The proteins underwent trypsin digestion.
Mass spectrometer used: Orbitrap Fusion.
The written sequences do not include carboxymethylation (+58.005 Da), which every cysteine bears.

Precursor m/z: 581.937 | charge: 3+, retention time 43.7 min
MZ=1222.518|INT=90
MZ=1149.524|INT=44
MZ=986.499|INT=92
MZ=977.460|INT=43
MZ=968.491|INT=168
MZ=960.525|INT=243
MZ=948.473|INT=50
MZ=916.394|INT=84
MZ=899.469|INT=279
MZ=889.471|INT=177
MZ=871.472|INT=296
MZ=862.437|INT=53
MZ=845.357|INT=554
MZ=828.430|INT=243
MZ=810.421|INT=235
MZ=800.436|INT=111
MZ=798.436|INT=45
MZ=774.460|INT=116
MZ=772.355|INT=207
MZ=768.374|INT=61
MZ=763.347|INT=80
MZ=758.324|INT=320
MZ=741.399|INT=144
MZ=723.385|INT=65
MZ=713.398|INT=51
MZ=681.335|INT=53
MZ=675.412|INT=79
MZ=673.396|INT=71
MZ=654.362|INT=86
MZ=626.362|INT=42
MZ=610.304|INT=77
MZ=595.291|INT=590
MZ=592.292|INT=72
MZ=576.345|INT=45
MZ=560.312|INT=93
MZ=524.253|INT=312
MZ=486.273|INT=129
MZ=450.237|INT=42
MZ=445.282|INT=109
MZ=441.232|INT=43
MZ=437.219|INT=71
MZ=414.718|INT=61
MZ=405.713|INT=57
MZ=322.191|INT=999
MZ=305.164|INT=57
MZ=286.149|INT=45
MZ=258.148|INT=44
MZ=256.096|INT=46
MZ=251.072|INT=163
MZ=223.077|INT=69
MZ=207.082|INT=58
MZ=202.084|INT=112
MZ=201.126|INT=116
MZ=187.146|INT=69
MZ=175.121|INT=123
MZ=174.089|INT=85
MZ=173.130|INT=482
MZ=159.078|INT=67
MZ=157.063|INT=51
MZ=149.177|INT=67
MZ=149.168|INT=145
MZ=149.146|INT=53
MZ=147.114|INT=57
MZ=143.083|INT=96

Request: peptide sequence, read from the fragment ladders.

The 3+ precursor ion, m/z 581.937, has neutral mass 1742.789 Da.

y series from the C-terminal end, starting value H2O + H+ (19.018):
y1 175.121: +156.103 = R
y2 322.191: +147.070 = F
y3 437.219: +115.028 = D
y4 524.253: +87.034 = S
y5 595.291: +71.038 = A
y6 758.324: +163.033 = M(+31.99)
y7 845.357: +87.033 = S
y8 916.394: +71.037 = A
Whole peptide (MH+) minus the last y ion: 827.40 = a gap, not read here

b fragments, read from the N-terminus, starting with one proton (1.007):
b2 201.126: +200.119 = tentatively L/I + S, or T + V, order unknown
b4 486.273: +285.147 = tentatively E + R, or V + W, order unknown
b6 654.362: +168.089 = tentatively A + P, order unknown
b7 741.399: +87.037 = S
b8 828.430: +87.031 = S
b9 899.469: +71.039 = A
b10 986.499: +87.030 = S
b11 1149.524: +163.025 = M(+31.99)

The steps fix <gap 200.119><gap 285.147><gap 168.089>SSASM[Dioxidation]ASDFR, where a mass stands for residues that they leave open.

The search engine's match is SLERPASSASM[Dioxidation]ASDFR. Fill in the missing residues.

200.119 = SL (calculated 200.116)
285.147 = ER (calculated 285.144)
168.089 = PA (calculated 168.090)
Whole peptide: calculated 1742.789 Da, measured 1742.789.

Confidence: very likely
Identified fragments:
- int AS, 159.078
- a2, 173.130
- y1, 175.121
- b2, 201.126
- int SM[Dioxidation]-CO, 223.077
- int SM[Dioxidation], 251.072
- y2-NH3, 305.164
- y2, 322.191
- b8-H2O^2, 405.713
- b8^2, 414.718
- y3, 437.219
- b9-H2O^2, 441.232
- b9^2, 450.237
- b4, 486.273
- y4, 524.253
- y5, 595.291
- b6, 654.362
- a7, 713.398
- b7-H2O, 723.385
- b7, 741.399
- y6, 758.324
- y14-H2O^2, 763.347
- y14^2, 772.355
- a8, 800.436
- b8-H2O, 810.421
- b8, 828.430
- y7, 845.357
- a9, 871.472
- b9, 899.469
- y8, 916.394
- b10-H2O, 968.491
- b10, 986.499
- b11, 1149.524